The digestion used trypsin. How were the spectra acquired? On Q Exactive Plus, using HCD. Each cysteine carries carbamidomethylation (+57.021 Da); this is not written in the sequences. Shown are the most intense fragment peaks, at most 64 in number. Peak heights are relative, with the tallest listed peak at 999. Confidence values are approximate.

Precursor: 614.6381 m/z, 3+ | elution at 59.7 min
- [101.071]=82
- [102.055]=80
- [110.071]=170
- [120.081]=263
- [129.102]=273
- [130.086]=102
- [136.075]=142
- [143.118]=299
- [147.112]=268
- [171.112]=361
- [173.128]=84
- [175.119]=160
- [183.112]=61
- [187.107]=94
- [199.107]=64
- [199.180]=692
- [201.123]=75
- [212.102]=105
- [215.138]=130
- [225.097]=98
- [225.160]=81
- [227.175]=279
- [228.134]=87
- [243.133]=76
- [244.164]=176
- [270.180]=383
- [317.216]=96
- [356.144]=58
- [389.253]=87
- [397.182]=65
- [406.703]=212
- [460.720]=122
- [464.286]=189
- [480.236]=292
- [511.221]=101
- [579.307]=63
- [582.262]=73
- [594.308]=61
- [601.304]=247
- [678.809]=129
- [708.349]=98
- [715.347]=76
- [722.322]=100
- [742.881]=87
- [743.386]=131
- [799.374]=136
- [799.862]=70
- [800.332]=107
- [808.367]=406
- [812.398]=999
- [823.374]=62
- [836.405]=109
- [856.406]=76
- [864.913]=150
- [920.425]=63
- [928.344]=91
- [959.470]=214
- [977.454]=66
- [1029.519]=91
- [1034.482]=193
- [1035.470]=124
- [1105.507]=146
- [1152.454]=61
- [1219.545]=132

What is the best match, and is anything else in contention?
ILTASHNAGGPDEDFGIK
P(correct): 0.99

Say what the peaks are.
102.06 Imm-E, 110.07 Imm-H, 120.08 Imm-F, 129.10 y1-H2O, 130.09 y1-NH3, 143.12 internal GI-CO, 147.11 y1, 171.11 internal GI, 199.18 a2, 212.10 internal GGP, 215.14 internal LT, 225.10 internal SH, 227.18 b2, 317.22 y3, 397.18 internal TASH, 460.72 y8^2, 464.29 y4, 480.24 y9-H2O^2, 579.31 y5, 678.81 y13^2, 708.35 y6, 722.32 y14^2, 799.37 y16-H2O^2, 799.86 y16-NH3^2, 808.37 y16^2, 823.37 y7, 856.41 y17-NH3^2, 864.91 y17^2, 920.43 y8, 977.45 y9, 1034.48 y10, 1105.51 y11, 1219.55 y12

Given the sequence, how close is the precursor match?
Computed m/z 614.6391, giving -1.7 ppm error.